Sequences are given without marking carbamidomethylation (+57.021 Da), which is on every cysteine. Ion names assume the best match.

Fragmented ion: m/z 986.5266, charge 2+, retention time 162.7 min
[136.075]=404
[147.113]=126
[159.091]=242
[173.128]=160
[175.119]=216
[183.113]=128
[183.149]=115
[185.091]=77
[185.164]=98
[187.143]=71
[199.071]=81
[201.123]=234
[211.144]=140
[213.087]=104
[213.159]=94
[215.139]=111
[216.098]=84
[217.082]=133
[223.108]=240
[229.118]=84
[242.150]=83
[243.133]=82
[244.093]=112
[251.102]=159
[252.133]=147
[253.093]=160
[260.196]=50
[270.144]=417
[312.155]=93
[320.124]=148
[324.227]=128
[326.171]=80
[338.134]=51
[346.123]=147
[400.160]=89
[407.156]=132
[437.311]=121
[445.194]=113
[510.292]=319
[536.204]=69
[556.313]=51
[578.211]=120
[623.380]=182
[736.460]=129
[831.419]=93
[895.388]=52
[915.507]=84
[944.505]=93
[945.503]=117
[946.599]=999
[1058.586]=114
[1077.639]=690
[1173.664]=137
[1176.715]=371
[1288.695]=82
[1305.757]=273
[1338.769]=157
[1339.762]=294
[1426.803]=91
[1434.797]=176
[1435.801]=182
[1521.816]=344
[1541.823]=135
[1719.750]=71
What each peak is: imm(Y) at 136.075, y1 at 147.113, a2 at 173.128, b2-H2O at 183.113, int(PL-CO) at 183.149, int(SE-H2O) at 199.071, b2 at 201.123, int(PL) at 211.144, int(SE) at 217.082, int(SY-CO) at 223.108, int(EV) at 229.118, int(SY) at 251.102, y2 at 260.196, b3-H2O at 270.144, int(SSY-H2O) at 320.124, int(PLL) at 324.227, int(SSY) at 338.134, int(SEE) at 346.123, int(PLLL) at 437.311, int(SEEV) at 445.194, y4 at 510.292, y5 at 623.380, y6 at 736.460, b8 at 895.388, y8 at 946.599, y9 at 1077.639, y10 at 1176.715, y11 at 1305.757, y12 at 1434.797, y12 M+1 at 1435.801, y13 at 1521.816
Candidate: ISSYSEEVMPLLLSYLK
How sure: very high
Could also be: n/a
Mods: none; Molecular formula: C91H146N18O28S; Mass error: +5.7 ppm; Intensity explained: 65%; Bond coverage: 12 of 16; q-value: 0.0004; From protein: Importin-4 (Ipo4, Q8VI75); Position in protein: 429-445; Species: Mus musculus; Neutral mass: 1971.039 Da; Residues the ladder does not order: I1-S2, S3-Y4, P10-L11, S14-Y15

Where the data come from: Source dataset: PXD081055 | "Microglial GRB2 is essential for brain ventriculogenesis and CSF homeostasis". The sample was sourced from Mus musculus. Sample conditions: material: whole brain; genotype: wild type (Grb2 fl/fl control). Protein digestion was performed with trypsin. Data were collected with HCD fragmentation on Q Exactive Plus.